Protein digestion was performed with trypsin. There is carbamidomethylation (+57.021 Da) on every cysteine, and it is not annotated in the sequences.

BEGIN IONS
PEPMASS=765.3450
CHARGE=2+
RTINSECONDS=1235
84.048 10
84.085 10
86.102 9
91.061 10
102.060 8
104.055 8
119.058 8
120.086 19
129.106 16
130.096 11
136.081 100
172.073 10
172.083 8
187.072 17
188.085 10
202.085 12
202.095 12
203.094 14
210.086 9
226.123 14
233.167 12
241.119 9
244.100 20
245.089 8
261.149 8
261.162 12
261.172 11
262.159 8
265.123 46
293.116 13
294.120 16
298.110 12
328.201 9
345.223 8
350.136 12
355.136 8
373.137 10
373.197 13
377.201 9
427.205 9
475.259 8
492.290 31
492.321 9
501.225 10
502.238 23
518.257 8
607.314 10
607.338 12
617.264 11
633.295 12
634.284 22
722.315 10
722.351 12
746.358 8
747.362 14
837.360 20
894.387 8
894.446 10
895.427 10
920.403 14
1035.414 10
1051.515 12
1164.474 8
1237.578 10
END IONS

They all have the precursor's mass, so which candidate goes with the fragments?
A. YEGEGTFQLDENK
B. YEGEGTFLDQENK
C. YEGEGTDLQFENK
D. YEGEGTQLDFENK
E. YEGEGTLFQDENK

YEGEGTFLDQENK, candidate B.

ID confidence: 99%
Ions assigned:
129.106: y1-H2O
136.081: a1
244.100: internal-GEG
261.162: y2
265.123: a2
293.116: b2
350.136: b3
373.137: internal-DQE
501.225: y4-NH3
518.257: y4
633.295: y5
746.358: y6
1051.515: y9
1237.578: y11